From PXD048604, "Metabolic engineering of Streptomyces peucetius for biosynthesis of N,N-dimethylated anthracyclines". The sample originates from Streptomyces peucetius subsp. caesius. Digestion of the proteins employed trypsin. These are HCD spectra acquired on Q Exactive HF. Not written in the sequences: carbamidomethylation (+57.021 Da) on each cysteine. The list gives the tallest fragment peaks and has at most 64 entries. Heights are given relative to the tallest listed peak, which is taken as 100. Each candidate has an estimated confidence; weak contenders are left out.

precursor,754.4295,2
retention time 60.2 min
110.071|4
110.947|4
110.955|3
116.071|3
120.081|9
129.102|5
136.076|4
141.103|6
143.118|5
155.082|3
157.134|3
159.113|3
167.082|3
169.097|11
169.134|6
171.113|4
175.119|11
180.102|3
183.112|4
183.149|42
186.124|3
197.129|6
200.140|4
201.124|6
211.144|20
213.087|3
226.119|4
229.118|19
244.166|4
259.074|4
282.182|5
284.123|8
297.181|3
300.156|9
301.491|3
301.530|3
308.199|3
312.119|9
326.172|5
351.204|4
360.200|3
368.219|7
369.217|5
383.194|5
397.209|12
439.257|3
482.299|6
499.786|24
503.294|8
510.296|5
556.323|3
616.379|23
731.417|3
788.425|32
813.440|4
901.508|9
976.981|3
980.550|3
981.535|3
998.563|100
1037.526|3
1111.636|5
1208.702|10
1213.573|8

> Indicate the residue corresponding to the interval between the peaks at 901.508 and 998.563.
Taking the difference yields 97.055, in agreement with proline (P), residue mass 97.053.

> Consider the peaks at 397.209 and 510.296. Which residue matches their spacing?
The match is leucine or isoleucine (L/I): gap 113.087, residue mass 113.084.

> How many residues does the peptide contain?
The peptide has 15 residues.

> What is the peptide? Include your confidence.
LDAPLPIGDLGGTLR, 0.99

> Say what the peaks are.
175.119 = y1+; 503.294 = y5+; 616.379 = y6+; 788.425 = y8+; 901.508 = y9+; 998.563 = y10+; 499.786 = y10++; 1111.636 = y11+; 556.323 = y11++; 1208.702 = y12+; 229.118 = b2+; 300.156 = b3+; 397.209 = b4+; 510.296 = b5+; 980.550 = y10-H2O+; 981.535 = y10-NH3+; 201.124 = a2+; 482.299 = a5+; 141.103 = internal AP-CO; 143.118 = internal IG-CO; 169.097 = internal AP; 171.113 = internal IG; 183.149 = internal PL-CO; 211.144 = internal PL; 282.182 = internal APL; 284.123 = internal DAP; 308.199 = internal PLP; 383.194 = internal PIGD

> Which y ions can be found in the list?
y1, y5, y6, y8, y9, y10, y11 and y12.

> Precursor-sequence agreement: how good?
The error is +2.6 ppm, given a calculated m/z of 754.4276.

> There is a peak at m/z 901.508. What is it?
m/z 901.508 = y9+; the last 9 residues (IGDLGGTLR), charge 1+.